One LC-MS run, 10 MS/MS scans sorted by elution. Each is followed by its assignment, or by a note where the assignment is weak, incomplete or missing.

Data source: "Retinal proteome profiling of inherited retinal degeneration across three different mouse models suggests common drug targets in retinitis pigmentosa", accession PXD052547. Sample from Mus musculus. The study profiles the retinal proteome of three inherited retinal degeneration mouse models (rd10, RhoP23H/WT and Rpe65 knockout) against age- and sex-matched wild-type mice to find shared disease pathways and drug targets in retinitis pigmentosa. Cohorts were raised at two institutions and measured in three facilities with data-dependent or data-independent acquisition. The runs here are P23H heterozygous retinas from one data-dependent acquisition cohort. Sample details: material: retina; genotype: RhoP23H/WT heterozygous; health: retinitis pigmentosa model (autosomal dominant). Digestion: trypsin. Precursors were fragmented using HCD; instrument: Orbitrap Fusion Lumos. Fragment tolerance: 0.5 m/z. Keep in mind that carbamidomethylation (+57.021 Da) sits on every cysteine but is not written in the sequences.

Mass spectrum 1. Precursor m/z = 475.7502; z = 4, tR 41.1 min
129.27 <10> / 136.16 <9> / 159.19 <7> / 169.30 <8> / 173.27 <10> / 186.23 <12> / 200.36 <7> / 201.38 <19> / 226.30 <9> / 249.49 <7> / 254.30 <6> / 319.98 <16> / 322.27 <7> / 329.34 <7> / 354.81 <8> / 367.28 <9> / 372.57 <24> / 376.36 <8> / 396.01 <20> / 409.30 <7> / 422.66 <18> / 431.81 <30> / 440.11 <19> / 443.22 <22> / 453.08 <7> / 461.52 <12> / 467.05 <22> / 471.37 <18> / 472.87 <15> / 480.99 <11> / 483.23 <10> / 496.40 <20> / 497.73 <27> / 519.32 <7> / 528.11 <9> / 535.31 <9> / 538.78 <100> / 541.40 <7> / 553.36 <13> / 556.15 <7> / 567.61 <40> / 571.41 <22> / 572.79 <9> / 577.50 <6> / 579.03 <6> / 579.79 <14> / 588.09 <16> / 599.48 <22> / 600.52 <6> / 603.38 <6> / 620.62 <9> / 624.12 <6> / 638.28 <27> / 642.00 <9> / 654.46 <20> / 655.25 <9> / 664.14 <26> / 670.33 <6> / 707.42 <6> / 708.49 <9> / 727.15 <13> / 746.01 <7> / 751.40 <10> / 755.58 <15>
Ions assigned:
  322.27 y2
  409.30 y3
  496.40 y4
  567.61 y5
  654.46 y6
  254.30 b2
  367.28 b3
  431.81 b8^2
  538.78 b10^2
  624.12 b12^2
  707.42 y7-H2O
  129.27 a1
  226.30 a2
Putative peptide: RPLHSAQ[Deamidated]AVDVASASSFR (moderate); alternatively RPLHSAQAVDVASASSFR via the M+1 peak (very weak)
Either deamidation, or the instrument picked a heavier isotope.
From protein: Aminopeptidase B (Rnpep, Q8VCT3)

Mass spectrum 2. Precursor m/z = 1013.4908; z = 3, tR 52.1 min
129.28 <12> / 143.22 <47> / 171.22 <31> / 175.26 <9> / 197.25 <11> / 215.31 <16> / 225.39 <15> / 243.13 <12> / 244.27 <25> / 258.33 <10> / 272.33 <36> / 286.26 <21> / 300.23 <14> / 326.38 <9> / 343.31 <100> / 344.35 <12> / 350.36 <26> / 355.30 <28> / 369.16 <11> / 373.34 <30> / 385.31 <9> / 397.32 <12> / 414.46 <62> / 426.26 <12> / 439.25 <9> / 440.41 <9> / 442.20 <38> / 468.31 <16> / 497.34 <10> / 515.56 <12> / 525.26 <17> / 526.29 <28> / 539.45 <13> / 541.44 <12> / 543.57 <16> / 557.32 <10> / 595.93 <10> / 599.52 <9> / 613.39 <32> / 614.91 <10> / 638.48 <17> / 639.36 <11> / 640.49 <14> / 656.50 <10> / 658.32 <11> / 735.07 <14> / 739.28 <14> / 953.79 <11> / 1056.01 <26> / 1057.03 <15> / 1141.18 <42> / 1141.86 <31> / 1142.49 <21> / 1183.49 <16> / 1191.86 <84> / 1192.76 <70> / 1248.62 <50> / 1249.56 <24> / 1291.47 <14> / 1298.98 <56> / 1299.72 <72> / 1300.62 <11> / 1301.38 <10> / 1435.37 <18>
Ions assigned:
  439.25 y3
  526.29 y4
  613.39 y5
  541.44 y10^2
  735.07 y14^2
  1141.86 y22^2
  1191.86 y23^2
  1248.62 y24^2
  1298.98 y25^2
  171.22 b2
  286.26 b3
  343.31 b4
  442.20 b5
  272.33 b6^2
  656.50 b7
  129.28 y1-H2O
  525.26 b6-H2O
  638.48 b7-H2O
  143.22 a2
  258.33 a3 or y2-H2O
Putative peptide: AVDGVTLTGINQTGDQSGQN[Deamidated]KPGSVSSYEK (very weak); alternatively AVDGVTLTGINQTGDQSGQ[Deamidated]NKPGSVSSYEK (very weak); alternatively AVDGVTLTGIN[Deamidated]QTGDQSGQNKPGSVSSYEK (very weak); alternatively AVDGVTLTGINQ[Deamidated]TGDQSGQNKPGSVSSYEK (very weak)
Localization is not certain.

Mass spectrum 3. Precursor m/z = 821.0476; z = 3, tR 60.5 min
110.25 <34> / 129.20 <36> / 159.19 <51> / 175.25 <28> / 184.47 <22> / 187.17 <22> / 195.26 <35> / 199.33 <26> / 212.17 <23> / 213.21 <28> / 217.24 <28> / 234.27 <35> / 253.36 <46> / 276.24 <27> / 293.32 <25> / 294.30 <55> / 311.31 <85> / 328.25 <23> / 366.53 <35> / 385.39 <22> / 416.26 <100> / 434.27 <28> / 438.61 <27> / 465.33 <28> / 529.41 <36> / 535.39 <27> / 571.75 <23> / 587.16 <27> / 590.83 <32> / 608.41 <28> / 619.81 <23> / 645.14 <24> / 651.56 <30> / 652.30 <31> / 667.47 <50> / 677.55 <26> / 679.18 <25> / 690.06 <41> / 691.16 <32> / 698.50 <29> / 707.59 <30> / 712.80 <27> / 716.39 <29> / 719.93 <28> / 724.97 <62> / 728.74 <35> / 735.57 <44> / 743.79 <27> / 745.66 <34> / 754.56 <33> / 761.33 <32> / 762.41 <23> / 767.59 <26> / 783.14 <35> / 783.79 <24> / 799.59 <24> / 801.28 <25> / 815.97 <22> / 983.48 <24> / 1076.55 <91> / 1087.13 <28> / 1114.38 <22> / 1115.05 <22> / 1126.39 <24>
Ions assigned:
  175.25 y1
  434.27 y3
  608.41 y10^2
  690.06 y11^2
  783.14 y19^3
  212.17 b2
  311.31 b3
  416.26 y3-H2O
  110.25 imm. H
  159.19 imm. W
Putative peptide: NPVWNETLQYHGITEEDMQR via the M+1 peak (very weak)

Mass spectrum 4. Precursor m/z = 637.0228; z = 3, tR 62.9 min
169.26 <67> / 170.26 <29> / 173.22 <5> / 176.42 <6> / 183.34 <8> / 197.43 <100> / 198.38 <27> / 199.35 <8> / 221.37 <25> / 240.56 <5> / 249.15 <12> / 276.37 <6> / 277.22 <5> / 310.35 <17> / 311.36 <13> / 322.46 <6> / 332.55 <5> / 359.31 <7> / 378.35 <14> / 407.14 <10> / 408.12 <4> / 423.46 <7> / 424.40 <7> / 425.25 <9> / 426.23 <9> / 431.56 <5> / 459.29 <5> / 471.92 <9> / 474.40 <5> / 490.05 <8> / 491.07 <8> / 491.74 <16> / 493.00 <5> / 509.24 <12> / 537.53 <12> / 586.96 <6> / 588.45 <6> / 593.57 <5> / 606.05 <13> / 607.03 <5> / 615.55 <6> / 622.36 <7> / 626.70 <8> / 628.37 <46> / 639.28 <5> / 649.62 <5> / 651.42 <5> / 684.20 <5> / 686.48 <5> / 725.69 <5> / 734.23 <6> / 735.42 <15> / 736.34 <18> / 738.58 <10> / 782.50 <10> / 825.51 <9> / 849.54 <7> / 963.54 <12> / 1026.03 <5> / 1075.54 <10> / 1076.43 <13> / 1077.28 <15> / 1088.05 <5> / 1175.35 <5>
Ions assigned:
  407.14 y3
  736.34 y6
  963.54 y8
  1076.43 y9
  588.45 y10^2
  509.24 b9^2
  586.96 b10^2
  651.42 b11^2
Putative peptide: IHAPWQVLAREAEFLK via the M+1 peak (weak)

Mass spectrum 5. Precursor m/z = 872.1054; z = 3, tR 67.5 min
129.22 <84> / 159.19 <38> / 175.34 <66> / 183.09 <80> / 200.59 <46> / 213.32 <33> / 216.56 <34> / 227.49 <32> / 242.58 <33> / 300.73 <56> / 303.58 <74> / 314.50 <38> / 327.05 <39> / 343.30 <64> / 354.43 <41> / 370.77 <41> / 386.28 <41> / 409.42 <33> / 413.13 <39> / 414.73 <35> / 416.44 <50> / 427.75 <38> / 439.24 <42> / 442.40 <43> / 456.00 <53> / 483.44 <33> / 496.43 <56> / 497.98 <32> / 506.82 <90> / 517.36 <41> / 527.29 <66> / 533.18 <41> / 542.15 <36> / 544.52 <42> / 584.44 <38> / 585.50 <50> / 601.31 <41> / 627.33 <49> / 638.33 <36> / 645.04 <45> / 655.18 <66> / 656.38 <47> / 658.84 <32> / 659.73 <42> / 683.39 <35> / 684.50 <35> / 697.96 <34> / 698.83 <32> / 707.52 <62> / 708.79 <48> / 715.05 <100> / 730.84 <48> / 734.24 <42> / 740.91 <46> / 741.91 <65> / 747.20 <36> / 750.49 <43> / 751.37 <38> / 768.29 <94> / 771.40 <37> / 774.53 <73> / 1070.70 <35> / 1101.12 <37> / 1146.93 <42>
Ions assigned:
  175.34 y1
  416.44 y3
  517.36 y4
  774.53 y6
  527.29 b6
  584.44 b7
  542.15 b12^2
  159.19 imm. W
Putative peptide: AQGAAQGAIWGAVVDTQNTEQTLQR via the M+1 peak (moderate)

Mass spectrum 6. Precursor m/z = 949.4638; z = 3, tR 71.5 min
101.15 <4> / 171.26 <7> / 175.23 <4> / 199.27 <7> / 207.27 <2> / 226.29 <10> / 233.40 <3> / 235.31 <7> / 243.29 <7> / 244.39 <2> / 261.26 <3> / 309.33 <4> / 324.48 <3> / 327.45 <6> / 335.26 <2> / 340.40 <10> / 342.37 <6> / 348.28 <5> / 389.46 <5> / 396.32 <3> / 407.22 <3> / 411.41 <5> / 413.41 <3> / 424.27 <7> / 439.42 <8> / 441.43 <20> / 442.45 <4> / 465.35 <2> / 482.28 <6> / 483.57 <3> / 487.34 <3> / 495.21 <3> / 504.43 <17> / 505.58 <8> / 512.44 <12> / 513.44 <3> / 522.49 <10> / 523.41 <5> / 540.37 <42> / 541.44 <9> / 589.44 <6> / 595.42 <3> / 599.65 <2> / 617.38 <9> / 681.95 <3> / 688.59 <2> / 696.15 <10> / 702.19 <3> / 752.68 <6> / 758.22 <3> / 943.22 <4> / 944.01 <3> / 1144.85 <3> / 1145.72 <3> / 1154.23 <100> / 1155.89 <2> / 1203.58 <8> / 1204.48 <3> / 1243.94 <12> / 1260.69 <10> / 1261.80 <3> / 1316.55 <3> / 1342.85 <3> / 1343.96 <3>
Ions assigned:
  175.23 y1
  335.26 y2
  482.28 y3
  595.42 y4
  1243.94 y10
  1342.85 y11
  1154.23 y19^2
  1203.58 y20^2
  1260.69 y21^2
  199.27 b2
  327.45 b3
  441.43 b4
  540.37 b5
  696.15 b12^2
  309.33 b3-H2O
  424.27 b4-NH3
  522.49 b5-H2O
  171.26 a2
  512.44 a5
  442.45 b4 13C
  541.44 b5 13C
  1343.96 y11 13C
Putative peptide: TPQNVPYQ[Deamidated]DLPHLVNADGQYLFCR (weak); alternatively TPQNVPYQDLPHLVNADGQYLFCR via the M+1 peak (very weak); alternatively TPQNVPYQDLPHLVN[Deamidated]ADGQYLFCR (very weak)

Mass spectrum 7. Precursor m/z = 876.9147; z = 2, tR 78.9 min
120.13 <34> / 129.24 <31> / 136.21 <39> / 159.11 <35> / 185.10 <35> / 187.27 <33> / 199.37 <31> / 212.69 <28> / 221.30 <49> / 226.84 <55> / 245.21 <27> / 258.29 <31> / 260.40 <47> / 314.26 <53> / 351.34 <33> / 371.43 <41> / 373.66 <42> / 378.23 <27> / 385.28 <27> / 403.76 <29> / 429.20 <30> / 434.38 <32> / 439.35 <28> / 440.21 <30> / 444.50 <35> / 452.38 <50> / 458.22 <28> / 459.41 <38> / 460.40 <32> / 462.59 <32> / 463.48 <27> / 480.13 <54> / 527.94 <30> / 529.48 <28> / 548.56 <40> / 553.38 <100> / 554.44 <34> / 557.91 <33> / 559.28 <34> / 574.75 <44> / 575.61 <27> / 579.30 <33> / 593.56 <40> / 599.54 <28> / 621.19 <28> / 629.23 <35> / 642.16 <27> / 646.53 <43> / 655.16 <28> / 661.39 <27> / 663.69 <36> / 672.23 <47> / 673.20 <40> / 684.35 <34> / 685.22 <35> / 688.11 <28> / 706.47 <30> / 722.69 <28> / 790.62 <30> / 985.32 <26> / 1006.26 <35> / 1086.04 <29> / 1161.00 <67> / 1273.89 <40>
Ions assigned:
  373.66 y3
  444.50 y4
  1161.00 y10
  1273.89 y11
  593.56 b6
  129.24 y1-H2O
  260.40 y2 or b3
  136.21 imm. Y
Putative peptide: DGSGYIDEN[Deamidated]ELDALLK (strong)
Formula: C75H117N17O31
From protein: Calretinin (Calb2, Q08331)

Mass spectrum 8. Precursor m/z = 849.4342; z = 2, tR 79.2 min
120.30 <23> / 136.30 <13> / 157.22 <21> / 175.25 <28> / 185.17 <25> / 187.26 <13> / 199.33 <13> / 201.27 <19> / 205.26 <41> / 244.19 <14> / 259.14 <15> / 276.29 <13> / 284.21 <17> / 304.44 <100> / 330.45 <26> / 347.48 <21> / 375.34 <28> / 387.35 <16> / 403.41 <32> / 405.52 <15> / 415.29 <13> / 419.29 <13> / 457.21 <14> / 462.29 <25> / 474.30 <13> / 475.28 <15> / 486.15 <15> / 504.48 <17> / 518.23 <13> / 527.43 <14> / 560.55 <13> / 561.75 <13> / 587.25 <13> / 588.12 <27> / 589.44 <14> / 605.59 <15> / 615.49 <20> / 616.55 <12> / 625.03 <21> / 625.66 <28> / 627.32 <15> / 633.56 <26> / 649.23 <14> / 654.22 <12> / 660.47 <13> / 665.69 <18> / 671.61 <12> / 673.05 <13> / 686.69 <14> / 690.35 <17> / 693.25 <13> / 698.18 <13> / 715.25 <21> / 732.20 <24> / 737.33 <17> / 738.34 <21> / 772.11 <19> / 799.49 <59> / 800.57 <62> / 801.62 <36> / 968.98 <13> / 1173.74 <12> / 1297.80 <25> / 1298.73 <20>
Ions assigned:
  175.25 y1
  276.29 y2
  185.17 b2
  799.49 b8
  259.14 y2-NH3
  475.28 y4-NH3
  157.22 a2 or y1-H2O
  387.35 b4-H2O or y3-H2O
  405.52 y3 or b4
  474.30 a5 or y4-H2O
  589.44 y5 or b6
  136.30 imm. Y
Putative peptide: SPYGPSPLGRPPSETR (moderate)

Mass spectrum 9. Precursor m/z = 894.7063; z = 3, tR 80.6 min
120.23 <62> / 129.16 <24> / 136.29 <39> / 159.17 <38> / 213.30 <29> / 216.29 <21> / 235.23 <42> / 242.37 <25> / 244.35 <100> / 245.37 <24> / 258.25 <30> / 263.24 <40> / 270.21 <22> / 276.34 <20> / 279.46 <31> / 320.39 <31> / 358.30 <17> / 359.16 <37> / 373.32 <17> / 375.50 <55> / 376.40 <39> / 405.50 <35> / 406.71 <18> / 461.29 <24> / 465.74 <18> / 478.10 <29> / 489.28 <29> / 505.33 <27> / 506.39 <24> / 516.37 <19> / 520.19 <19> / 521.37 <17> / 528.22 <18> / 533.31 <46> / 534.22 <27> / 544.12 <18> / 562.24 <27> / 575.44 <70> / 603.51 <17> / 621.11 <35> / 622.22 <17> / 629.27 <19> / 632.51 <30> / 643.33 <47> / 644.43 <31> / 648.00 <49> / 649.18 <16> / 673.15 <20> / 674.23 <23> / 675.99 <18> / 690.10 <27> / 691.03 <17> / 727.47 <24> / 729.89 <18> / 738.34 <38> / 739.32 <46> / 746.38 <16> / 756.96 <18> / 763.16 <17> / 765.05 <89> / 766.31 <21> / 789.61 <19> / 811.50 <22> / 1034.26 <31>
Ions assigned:
  244.35 y2
  375.50 y3
  575.44 y5
  738.34 y6
  765.05 y13^2
  263.24 b2
  320.39 b3
  129.16 y1-H2O
  358.30 y3-NH3
  235.23 a2
  120.23 imm. F
  136.29 imm. Y
  159.17 imm. W
Putative peptide: DFGWDPCFQPDGYEQTYAEMPK via the M+1 peak (strong)
Formula: C121H161N27O39S2
From protein: Inosine triphosphate pyrophosphatase (Itpa, Q9D892)

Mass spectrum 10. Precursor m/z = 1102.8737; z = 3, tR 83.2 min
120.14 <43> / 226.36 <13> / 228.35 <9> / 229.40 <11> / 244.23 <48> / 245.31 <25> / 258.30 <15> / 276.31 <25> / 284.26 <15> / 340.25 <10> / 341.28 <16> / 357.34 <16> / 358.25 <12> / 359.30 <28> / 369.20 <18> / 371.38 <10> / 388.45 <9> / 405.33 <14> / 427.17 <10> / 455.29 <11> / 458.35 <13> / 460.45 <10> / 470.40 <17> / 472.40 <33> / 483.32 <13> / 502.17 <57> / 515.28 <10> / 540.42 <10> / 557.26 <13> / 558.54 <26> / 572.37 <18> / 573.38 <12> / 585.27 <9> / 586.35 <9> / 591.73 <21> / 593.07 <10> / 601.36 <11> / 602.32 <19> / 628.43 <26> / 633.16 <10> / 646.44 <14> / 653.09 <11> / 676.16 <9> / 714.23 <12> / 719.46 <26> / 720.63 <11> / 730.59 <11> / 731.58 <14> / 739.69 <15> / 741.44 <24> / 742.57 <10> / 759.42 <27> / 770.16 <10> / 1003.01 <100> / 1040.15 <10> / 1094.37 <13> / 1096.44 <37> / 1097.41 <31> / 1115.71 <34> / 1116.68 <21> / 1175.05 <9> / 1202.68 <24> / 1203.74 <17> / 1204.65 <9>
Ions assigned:
  244.23 y2
  357.34 y3
  458.35 y4
  515.28 y5
  258.30 y5^2
  572.37 y6
  719.46 y7
  502.17 y10^2
  1115.71 y11
  558.54 y11^2
  483.32 b4
  540.42 b5
  1202.68 b11
  739.69 b13^2
  1096.44 b19^2
  120.14 imm. F
  720.63 y7 13C
  1116.68 y11 13C
  1203.74 b11 13C
Putative peptide: VFVHGDDLDGFFQEIDENILPADFGGTLPK via the M+1 peak (weak); alternatively VFVHGDDLDGFFQ[Deamidated]EIDENILPADFGGTLPK (very weak); alternatively VFVHGDDLDGFFQEIDEN[Deamidated]ILPADFGGTLPK (very weak)